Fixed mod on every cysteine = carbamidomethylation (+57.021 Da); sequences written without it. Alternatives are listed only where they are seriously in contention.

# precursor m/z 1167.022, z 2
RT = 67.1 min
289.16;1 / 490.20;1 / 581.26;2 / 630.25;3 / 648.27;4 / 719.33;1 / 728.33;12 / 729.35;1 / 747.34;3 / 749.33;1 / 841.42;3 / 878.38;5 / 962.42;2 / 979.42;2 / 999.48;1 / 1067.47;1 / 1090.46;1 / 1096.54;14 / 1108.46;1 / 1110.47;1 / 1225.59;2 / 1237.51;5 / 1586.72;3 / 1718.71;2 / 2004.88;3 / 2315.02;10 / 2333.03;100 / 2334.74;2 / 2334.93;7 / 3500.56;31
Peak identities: y2 at 289.16 | y4 at 581.26 | y5 at 728.33 | y6 at 841.42 | y8 at 999.48 | y9 at 1096.54 | y10 at 1225.59 | y13 at 1586.72 | b4 at 490.20 | b6 at 648.27 | b7 at 747.34 | b8 at 878.38 | b9 at 979.42 | b10 at 1108.46 | b11 at 1237.51 | y12-H2O²⁺ at 719.33 | b6-H2O at 630.25 | b10-H2O at 1090.46 | prec at 2333.03
Best match: VTECGTVMTEEPGTIFYENR, secure, 99%
Modified residues: only the fixed ones | Theoretical neutral mass: 2332.0351 Da | Bond coverage: 12 of 19 | Measured neutral mass: 2332.029 Da | Residues whose order the peaks leave open: V1-C4, G5-T6, G13-T14, Y17-E18, N19-R20

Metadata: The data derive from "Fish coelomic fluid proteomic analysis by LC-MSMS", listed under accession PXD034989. Digest: trypsin. Acquisition instrument: timsTOF Pro.